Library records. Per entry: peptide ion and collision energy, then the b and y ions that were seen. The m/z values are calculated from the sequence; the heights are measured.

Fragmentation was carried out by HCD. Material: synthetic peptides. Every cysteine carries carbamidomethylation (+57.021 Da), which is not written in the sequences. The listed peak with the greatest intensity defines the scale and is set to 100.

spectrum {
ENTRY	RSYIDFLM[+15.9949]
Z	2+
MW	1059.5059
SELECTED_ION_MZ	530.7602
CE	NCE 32
mz,Intensity [%],annotation
166.053,100,y1
279.137,21,y2
407.204,4,b3
426.206,1,y3
520.288,7,b4
635.315,86,b5
782.383,67,b6
895.467,40,b7
}

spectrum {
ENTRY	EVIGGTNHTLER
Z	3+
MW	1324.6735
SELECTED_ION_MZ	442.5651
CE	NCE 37
mz,Intensity [%],annotation
175.119,67,y1
229.118,17,b2
304.162,15,y2
328.180,20,y5²⁺
385.201,15,y6²⁺
417.246,38,y3
435.725,9,y7²⁺
455.225,8,b9²⁺
464.236,21,y8²⁺
492.746,65,y9²⁺
518.293,100,y4
549.289,7,y10²⁺
655.352,59,y5
769.395,26,y6
870.443,4,y7
927.464,9,y8
984.486,32,y9
}

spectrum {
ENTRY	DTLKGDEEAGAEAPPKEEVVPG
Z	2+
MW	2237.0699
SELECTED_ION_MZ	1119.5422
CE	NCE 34
mz,Intensity [%],annotation
173.092,100,y2
217.082,39,b2
272.160,23,y3
330.166,9,b3
458.261,9,b4
515.282,23,b5
544.249,7,b11²⁺
608.770,9,b12²⁺
630.309,43,b6
759.352,14,b7
805.389,9,b16²⁺
869.910,14,b17²⁺
888.395,23,b8
934.431,48,b18²⁺
951.515,39,y9
959.432,34,b9
983.966,18,b19²⁺
1016.453,14,b10
1033.500,11,b20²⁺
1062.029,7,y21²⁺
1087.490,23,b11
1216.533,25,b12
1287.570,66,b13
}

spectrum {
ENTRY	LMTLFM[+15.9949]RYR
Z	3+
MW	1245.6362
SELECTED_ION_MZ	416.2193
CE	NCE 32
mz,Intensity [%],annotation
175.119,50,y1
245.132,17,b2
321.163,8,y4²⁺
338.182,17,y2
346.180,4,b3
394.697,12,y5²⁺
451.239,12,y6²⁺
501.763,100,y7²⁺
567.283,62,y8²⁺
}

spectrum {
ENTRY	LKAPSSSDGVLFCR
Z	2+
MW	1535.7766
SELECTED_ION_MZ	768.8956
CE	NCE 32
mz,Intensity [%],annotation
175.119,6,y1
242.186,30,b2
313.223,30,b3
335.150,4,y2
482.218,7,y3
595.302,12,y4
612.788,33,y11²⁺
648.306,16,y12²⁺
694.370,2,y5
712.354,10,y13²⁺
751.392,39,y6
786.399,1,b8
866.419,9,y7
953.451,12,y8
1040.483,15,y9
1127.515,23,y10
1224.568,100,y11
1295.605,42,y12
}

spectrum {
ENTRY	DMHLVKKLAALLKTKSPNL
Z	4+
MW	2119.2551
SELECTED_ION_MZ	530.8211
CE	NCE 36
mz,Intensity [%],annotation
132.102,77,y1
246.145,14,y2
247.075,11,b2
330.190,4,y6²⁺
343.198,46,y3
384.134,100,b3
394.237,21,y7²⁺
407.578,5,b11³⁺
426.742,41,b7²⁺
430.230,21,y4
445.272,7,b12³⁺
450.779,9,y8²⁺
466.301,16,y13³⁺
483.284,36,b8²⁺
487.971,2,b13³⁺
497.218,64,b4
507.321,5,y9²⁺
508.999,9,y14³⁺
518.802,23,b9²⁺
521.653,4,b14³⁺
542.022,9,y15³⁺
542.840,7,y10²⁺
554.321,34,b10²⁺
558.325,16,y5
564.352,7,b15³⁺
578.358,29,y11²⁺
579.717,18,y16³⁺
593.362,27,b16³⁺
596.286,38,b5
610.863,79,b11²⁺
625.403,66,y17³⁺
634.900,39,y12²⁺
659.372,54,y6
663.727,30,b18³⁺
667.405,41,b12²⁺
669.083,4,y18³⁺
698.948,16,y13²⁺
724.381,4,b6
731.452,5,b13²⁺
762.995,4,y14²⁺
781.976,2,b14²⁺
787.467,27,y7
812.530,5,y15²⁺
846.024,4,b15²⁺
852.476,4,b7
889.540,4,b16²⁺
900.551,5,y8
965.560,2,b8
1036.597,2,b9
}